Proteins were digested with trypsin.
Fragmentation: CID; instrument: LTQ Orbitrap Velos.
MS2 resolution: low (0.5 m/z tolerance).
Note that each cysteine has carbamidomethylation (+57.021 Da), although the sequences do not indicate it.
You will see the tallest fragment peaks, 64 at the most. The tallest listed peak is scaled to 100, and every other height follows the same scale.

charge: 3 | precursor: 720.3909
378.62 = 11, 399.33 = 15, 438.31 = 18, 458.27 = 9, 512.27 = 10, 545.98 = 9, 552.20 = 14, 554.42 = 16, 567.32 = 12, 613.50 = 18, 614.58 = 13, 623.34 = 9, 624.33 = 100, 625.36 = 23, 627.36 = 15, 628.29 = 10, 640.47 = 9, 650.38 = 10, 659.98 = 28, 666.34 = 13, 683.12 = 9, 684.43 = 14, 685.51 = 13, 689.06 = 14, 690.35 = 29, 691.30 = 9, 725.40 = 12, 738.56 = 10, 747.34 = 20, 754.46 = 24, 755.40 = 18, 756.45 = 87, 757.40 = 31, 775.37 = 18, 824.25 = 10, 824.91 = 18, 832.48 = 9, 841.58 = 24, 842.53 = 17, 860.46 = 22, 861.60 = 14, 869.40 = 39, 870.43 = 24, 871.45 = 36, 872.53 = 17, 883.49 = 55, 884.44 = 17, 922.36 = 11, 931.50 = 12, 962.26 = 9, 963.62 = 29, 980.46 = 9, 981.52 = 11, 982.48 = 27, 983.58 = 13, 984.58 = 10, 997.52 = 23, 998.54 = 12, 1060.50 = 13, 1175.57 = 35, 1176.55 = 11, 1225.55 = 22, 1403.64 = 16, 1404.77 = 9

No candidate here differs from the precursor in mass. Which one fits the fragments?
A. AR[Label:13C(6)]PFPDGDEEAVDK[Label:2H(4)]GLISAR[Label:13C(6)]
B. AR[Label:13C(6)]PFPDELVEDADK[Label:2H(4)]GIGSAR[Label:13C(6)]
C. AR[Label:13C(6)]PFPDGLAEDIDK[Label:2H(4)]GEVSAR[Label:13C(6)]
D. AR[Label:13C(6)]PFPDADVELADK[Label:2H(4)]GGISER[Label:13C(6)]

(C)
b and y ions matched to peaks: 6 for A, 5 for B, 18 for C and 10 for D.

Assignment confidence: 99%
Peak labels:
| m/z | ion |
|---|---|
| 438.31 | y4 |
| 567.32 | y5 |
| 624.33 | y6 |
| 625.36 | y6+i |
| 650.38 | y12(2+) |
| 690.35 | b6 |
| 691.30 | b6+i |
| 747.34 | b7 |
| 756.45 | y7 |
| 757.40 | y7+i |
| 832.48 | a8 or y16-18(2+) |
| 841.58 | y16(2+) |
| 860.46 | b8 |
| 871.45 | y8 |
| 872.53 | y8+i |
| 931.50 | b9 |
| 963.62 | y18(2+) |
| 984.58 | y9 |
| 1060.50 | b10 |
| 1175.57 | b11 |
| 1176.55 | b11+i |
| 1403.64 | b13 |
| 1404.77 | b13+i |